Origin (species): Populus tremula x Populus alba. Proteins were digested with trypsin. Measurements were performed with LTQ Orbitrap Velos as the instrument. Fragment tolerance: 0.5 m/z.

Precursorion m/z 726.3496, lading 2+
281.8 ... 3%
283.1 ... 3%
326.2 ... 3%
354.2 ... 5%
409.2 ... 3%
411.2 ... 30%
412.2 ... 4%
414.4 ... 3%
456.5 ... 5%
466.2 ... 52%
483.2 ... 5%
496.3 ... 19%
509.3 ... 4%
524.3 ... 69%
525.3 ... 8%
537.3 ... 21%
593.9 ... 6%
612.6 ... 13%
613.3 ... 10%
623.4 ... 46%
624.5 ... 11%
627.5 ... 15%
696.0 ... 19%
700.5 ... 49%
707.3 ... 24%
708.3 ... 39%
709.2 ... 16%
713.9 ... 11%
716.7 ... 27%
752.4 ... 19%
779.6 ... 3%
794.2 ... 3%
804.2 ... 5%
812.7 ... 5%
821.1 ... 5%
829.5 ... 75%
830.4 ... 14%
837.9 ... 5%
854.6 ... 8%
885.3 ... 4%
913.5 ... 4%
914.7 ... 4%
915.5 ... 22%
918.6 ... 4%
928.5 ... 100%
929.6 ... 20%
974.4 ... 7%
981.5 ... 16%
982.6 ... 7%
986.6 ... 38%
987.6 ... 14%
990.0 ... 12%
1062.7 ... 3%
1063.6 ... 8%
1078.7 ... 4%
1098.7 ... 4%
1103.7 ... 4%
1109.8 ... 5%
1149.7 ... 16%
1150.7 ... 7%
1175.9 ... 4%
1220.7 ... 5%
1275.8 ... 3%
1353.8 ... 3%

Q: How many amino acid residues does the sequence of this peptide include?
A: It has 13 residues.

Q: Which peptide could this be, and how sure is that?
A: [Gln->pyro-Glu]-QGNAGIVEYAYQR
Match probability: 99%
Also possible: none

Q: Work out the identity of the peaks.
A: 466.2 = y3 +YQR | 537.3 = y4 +A | 700.5 = y5 +Y | 829.5 = y6 +E | 928.5 = y7 +V | 1098.7 = y9 +GI | 283.1 = b3 +[Gln->pyro-Glu]-QGN | 354.2 = b4 +A | 411.2 = b5 +G | 524.3 = b6 +I | 623.4 = b7 +V | 752.4 = b8 +E | 915.5 = b9 +Y | 986.6 = b10 +A | 1149.7 = b11 +Y | 326.2 = a4 | 496.3 = a6 | 412.2 = b5 iso1 | 525.3 = b6 iso1 | 624.5 = b7 iso1 | 830.4 = y6 iso1 | 929.6 = y7 iso1 | 987.6 = b10 iso1 | 1150.7 = b11 iso1

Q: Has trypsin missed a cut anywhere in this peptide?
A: The peptide contains none.

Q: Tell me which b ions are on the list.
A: b3, b4, b5, b6, b7, b8, b9, b10 and b11.